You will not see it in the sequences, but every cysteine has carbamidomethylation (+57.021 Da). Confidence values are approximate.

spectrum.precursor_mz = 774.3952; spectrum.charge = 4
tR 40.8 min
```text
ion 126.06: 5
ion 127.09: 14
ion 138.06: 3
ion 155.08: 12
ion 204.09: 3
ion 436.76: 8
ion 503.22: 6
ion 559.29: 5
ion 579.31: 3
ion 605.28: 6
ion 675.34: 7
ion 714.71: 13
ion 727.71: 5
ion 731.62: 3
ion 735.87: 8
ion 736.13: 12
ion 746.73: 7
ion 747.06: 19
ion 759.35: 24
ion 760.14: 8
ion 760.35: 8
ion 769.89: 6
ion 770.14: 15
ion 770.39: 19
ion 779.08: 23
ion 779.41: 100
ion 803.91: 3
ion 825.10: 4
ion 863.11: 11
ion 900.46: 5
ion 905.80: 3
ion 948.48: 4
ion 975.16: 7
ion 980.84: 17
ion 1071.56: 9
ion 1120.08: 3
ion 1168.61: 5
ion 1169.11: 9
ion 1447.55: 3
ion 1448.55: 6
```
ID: GPPQQGGHPPPPQGRPQ[Deamidated]GPPQQGGHPRPPR
Estimated confidence: less likely, 30%
Also possible: GPPQQGGHPPPPQGRPQGPPQ[Deamidated]QGGHPRPPR [less likely, 30%]; GPPQQGGHPPPPQGRPQGPPQQ[Deamidated]GGHPRPPR [less likely, 25%]
The doubt is over which residue is modified.
Source protein: Salivary acidic proline-rich phosphoprotein 1/2 (PRH1, P02810) | Position in protein: 93-122 | Taxon: Homo sapiens
Peak labels under the best match:
```text
ion 126.06: 5 <?>
ion 127.09: 14 <a2>
ion 138.06: 3 <?>
ion 155.08: 12 <b2>
ion 204.09: 3 <?>
ion 436.76: 8 <?>
ion 503.22: 6 <?>
ion 559.29: 5 <?>
ion 579.31: 3 <?>
ion 605.28: 6 <PQQGGH internal>
ion 675.34: 7 <?>
ion 714.71: 13 <y20+++>
ion 727.71: 5 <?>
ion 731.62: 3 <?>
ion 735.87: 8 <b15-H2O++>
ion 736.13: 12 <?>
ion 746.73: 7 <?>
ion 747.06: 19 <y21+++>
ion 759.35: 24 <b8>
ion 760.14: 8 <y29++++>
ion 760.35: 8 <?>
ion 769.89: 6 <parent-H2O++++>
ion 770.14: 15 <parent-NH3++++>
ion 770.39: 19 <parent-NH3++++ iso1>
ion 779.08: 23 <?>
ion 779.41: 100 <y22+++>
ion 803.91: 3 <y15++>
ion 825.10: 4 <y23+++>
ion 863.11: 11 <y25+++>
ion 900.46: 5 <?>
ion 905.80: 3 <y26+++>
ion 948.48: 4 <y27+++>
ion 975.16: 7 <?>
ion 980.84: 17 <y28+++>
ion 1071.56: 9 <y20++>
ion 1120.08: 3 <y21++>
ion 1168.61: 5 <y22++>
ion 1169.11: 9 <y22++ iso1>
ion 1447.55: 3 <?>
ion 1448.55: 6 <?>
```

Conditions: The analysed material came from Homo sapiens. The sample: material: stimulated saliva; extract: LysC and trypsin digest; method: nano-LC C18 reversed phase, Q Exactive HF, top12 DDA HCD. Note that fragmentation was by HCD.